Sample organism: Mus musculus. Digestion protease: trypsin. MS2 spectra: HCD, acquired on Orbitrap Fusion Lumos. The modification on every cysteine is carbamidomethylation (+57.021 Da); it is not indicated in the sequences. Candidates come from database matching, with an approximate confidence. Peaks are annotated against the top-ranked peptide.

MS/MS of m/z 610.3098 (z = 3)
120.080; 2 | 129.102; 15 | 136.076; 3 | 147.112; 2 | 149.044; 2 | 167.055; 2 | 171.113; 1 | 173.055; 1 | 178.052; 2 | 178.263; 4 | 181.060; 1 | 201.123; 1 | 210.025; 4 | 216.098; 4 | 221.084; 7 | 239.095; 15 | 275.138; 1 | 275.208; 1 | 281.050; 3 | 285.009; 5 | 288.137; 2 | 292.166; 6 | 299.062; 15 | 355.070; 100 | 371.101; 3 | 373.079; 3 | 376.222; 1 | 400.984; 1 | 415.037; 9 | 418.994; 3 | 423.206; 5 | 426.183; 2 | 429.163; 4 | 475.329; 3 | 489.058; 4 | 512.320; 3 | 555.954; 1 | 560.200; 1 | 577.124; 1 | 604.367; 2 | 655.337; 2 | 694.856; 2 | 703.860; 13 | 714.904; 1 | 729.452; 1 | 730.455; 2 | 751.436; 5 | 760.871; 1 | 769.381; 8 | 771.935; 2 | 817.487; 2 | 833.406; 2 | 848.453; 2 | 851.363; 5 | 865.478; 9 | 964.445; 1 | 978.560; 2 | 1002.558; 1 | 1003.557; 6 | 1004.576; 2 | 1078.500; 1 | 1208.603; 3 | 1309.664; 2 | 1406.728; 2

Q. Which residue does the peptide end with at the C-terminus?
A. K (lysine).

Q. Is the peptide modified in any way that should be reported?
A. No, none.

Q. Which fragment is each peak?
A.
147.112: y1
275.208: y2
475.329: y4
604.367: y5
751.436: y6
376.222: y6^2
865.478: y7
978.560: y8
1208.603: y10
1309.664: y11
655.337: y11^2
1406.728: y12
703.860: y12^2
769.381: y13^2
555.954: y14^3
292.166: b2
423.206: b3
851.363: b7
426.183: b7^2
964.445: b8
1078.500: b9
129.102: y1-H2O
848.453: y7-NH3
694.856: y12-H2O^2
760.871: y13-NH3^2
275.138: b2-NH3
833.406: b14-NH3^2
429.163: int. PTDD
120.080: imm. F
136.076: imm. Y

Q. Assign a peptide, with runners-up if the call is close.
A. YKMPTDDINFESLKK
Match probability: 0.99